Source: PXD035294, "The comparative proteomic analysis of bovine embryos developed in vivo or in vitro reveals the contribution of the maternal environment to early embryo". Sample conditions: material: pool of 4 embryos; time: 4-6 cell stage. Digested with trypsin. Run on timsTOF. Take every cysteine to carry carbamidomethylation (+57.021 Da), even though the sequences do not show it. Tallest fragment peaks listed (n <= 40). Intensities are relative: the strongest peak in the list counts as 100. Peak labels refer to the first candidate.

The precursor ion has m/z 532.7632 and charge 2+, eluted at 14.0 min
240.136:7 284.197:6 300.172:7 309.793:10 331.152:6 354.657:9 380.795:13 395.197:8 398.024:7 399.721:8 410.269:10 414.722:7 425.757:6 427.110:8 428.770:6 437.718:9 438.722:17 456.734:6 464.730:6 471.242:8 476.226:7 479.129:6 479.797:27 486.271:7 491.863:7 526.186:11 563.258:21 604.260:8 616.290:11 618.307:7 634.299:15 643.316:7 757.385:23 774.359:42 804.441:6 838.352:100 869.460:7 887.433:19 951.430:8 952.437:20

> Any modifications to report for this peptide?
Yes, namely oxidation on M4.

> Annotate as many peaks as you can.
563.258 (y5), 634.299 (y6 +A), 838.352 (y8 +GM[Oxidation]), 951.430 (y9 +L), 476.226 (y9²⁺), 284.197 (b3 +LLG), 616.290 (y6-H2O), 774.359 (y8-CH4SO), 887.433 (y9-CH4SO)

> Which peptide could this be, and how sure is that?
  LLGM[Oxidation]AGTEEK 99%

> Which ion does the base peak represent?
Ion: y8. m/z: 838.352. Corresponds to the last 8 residues (GMAGTEEK), charge 1+.

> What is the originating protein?
Vesicle transport through interaction with t-SNAREs homolog 1B (VTI1B, Q2KIU0), residues 32 to 41.

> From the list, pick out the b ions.
b3.